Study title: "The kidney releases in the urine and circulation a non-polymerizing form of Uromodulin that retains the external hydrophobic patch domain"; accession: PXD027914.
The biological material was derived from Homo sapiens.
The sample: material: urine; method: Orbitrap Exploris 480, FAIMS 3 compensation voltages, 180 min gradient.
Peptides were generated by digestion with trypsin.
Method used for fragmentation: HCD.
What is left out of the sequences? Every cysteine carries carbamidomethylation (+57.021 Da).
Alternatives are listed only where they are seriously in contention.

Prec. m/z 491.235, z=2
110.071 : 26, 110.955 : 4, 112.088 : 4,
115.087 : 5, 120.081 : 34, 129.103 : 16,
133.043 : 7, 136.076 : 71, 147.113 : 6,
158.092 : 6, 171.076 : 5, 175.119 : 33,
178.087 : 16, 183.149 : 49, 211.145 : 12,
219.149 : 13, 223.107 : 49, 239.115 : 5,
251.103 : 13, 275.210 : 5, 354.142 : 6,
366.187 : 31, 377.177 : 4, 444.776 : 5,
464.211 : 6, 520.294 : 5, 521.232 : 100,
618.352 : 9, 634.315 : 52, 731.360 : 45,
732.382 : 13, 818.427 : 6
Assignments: 112.088 (R-NH3 immonium), 136.076 (Y immonium), 158.092 (y1-NH3), 175.119 (y1), 183.149 (internal PL-CO), 211.145 (internal PL), 223.107 (a2), 251.103 (b2), 366.187 (y7(2+)), 377.177 (y3), 464.211 (y4), 521.232 (y5), 634.315 (y6), 731.360 (y7)
Rank 1: YSPLGSSDR (0.99)
Mods: none
Intensity explained: 72%
Source protein: Aldo-keto reductase family 1 member A1 (AKR1A1, P14550)
Termini: one end was not made by the enzyme